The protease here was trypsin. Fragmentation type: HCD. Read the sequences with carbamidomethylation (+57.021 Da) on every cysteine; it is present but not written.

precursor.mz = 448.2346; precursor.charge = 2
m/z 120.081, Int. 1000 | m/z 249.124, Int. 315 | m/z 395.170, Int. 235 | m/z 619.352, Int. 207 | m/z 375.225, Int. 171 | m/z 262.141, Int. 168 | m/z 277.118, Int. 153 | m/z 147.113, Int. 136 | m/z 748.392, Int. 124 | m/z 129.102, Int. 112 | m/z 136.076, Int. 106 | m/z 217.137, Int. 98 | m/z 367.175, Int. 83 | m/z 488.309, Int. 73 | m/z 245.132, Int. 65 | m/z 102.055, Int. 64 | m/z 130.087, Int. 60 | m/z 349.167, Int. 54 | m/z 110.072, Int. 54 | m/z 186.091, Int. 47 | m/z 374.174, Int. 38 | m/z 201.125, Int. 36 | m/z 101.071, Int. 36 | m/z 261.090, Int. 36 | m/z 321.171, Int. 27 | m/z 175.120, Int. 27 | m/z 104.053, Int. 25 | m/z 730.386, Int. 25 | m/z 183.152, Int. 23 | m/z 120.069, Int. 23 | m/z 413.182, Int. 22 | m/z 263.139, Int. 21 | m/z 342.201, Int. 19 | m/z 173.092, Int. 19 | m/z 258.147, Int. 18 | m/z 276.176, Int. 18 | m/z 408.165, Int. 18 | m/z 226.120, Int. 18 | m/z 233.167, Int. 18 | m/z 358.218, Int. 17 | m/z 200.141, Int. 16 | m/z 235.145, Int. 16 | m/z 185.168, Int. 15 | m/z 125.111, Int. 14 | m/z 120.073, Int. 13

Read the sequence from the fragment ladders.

Precursor neutral mass is 894.455 Da (m/z 448.2346, charge state 2+).

Reading from the C-terminal end, the y series starts at water plus a proton (19.018):
y1 147.113: +128.095 = K
y2 262.141: +115.028 = D
y3 375.225: +113.084 = L/I
y4 488.309: +113.084 = L/I
y5 619.352: +131.043 = M
y6 748.392: +129.040 = E
Between the last y ion and the whole peptide (MH+): 147.07 = F

The b series is read from the N-terminus and starts from a proton (1.007):
b2 277.118: +276.111 = a gap, perhaps E + F
b3 408.165: +131.047 = M

Matched peptide: FEMILDK. Calculated mass: 894.452 Da. The mass differences alone cannot distinguish L from I.

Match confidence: 0.99
Annotation: {"imm F": 120.081, "a2": 249.124, "y5": 619.352, "y3": 375.225, "y2": 262.141, "b2": 277.118, "y1": 147.113, "y6": 748.392, "y1-H2O": 129.102, "internal MI-CO": 217.137, "y4": 488.309, "internal MI": 245.132, "imm E": 102.055, "y1-NH3": 130.087, "internal EMI": 374.174, "internal EM": 261.090, "imm M": 104.053, "y6-H2O": 730.386, "internal ILD": 342.201, "b3": 408.165, "internal MIL": 358.218}